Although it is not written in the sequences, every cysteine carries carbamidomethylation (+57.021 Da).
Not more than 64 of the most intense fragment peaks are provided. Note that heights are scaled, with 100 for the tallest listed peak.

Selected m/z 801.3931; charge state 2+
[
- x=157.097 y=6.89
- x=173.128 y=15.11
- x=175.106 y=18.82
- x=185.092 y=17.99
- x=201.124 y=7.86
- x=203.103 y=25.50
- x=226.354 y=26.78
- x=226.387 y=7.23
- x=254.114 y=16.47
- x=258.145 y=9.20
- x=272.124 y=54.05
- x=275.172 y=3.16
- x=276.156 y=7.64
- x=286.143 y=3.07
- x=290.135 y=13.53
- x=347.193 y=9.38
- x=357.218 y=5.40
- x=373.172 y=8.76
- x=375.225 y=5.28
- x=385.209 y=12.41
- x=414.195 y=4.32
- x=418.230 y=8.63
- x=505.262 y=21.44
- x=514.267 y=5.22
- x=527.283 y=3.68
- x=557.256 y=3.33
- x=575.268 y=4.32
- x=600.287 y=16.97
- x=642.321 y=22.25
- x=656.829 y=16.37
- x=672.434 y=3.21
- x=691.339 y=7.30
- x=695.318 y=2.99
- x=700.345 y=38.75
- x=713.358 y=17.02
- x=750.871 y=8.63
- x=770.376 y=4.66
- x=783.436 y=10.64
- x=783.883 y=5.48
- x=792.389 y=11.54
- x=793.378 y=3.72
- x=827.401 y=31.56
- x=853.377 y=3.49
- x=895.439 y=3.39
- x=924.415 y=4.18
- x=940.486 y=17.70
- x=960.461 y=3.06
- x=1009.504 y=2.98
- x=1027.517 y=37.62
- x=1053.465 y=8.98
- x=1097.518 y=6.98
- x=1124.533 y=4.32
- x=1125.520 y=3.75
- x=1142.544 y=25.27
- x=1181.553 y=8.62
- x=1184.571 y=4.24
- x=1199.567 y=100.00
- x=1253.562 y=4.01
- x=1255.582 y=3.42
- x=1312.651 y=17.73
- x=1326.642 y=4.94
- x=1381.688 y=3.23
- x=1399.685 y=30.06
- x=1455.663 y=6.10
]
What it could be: {"TTSLGDSLNAHSAAEK": "99%"}
Modifications: none
Share of listed intensity explained: 82%
Bond coverage: 15 of 15
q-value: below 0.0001
Stretches of unproven order: none
Marked peaks:
| m/z | ion |
|---|---|
| 276.156 | y2 |
| 347.193 | y3 |
| 418.230 | y4 |
| 505.262 | y5 |
| 642.321 | y6 |
| 713.358 | y7 |
| 827.401 | y8 |
| 940.486 | y9 |
| 1027.517 | y10 |
| 514.267 | y10(2+) |
| 1142.544 | y11 |
| 1199.567 | y12 |
| 600.287 | y12(2+) |
| 1312.651 | y13 |
| 656.829 | y13(2+) |
| 1399.685 | y14 |
| 700.345 | y14(2+) |
| 750.871 | y15(2+) |
| 203.103 | b2 |
| 290.135 | b3 |
| 575.268 | b6 |
| 960.461 | b10 |
| 1097.518 | b11 |
| 1255.582 | b13 |
| 1455.663 | b15 |
| 258.145 | y2-18 |
| 1009.504 | y10-18 |
| 1124.533 | y11-18 |
| 1125.520 | y11-17 |
| 1181.553 | y12-18 |
| 691.339 | y14-18(2+) |
| 185.092 | b2-18 |
| 272.124 | b3-18 |
| 385.209 | b4-18 |
| 557.256 | b6-18 |
| 175.106 | a2 |
| 792.389 | precursor-18(2+) |
| 173.128 | internal-SL-28 |
| 201.124 | internal-SL |
| 373.172 | internal-SLGD |

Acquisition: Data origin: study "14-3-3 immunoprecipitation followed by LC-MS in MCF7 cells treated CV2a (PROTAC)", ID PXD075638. Sample origin: Homo sapiens. Experimental condition: strain: MCF7; material: cells; extract: pan-14-3-3 immunoprecipitation. The digesting enzyme was trypsin. Mass spectrometer Orbitrap Exploris 480, fragmentation HCD.